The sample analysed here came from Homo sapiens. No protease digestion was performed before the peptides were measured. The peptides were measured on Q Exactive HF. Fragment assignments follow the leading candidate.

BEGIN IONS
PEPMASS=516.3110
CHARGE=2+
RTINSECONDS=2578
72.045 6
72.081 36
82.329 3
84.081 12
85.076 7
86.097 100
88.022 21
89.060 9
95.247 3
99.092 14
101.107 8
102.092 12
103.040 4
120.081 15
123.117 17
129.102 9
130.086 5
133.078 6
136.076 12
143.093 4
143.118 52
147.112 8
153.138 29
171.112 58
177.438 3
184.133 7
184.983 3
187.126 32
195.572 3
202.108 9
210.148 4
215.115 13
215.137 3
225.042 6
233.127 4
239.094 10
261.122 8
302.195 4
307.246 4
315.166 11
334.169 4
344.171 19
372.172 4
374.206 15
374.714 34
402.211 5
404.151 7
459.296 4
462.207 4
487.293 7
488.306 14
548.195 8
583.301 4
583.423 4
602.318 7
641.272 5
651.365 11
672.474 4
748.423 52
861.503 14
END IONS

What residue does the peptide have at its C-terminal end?
Residue: lysine (K).

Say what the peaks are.
147.112 y1
488.306 y4
651.365 y5
748.423 y6
374.714 y6++
861.503 y7
171.112 b2
129.102 y1-H2O
130.086 y1-NH3
143.118 a2
233.127 internal PY-CO
261.122 internal PY
374.206 internal LPY
487.293 internal LPYL
602.318 internal PYLLD
72.081 imm. V
84.081 imm. K-NH3
86.097 imm. L/I
101.107 imm. K
136.076 imm. Y

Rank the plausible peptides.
{"AVLPYLLDK": "99%"}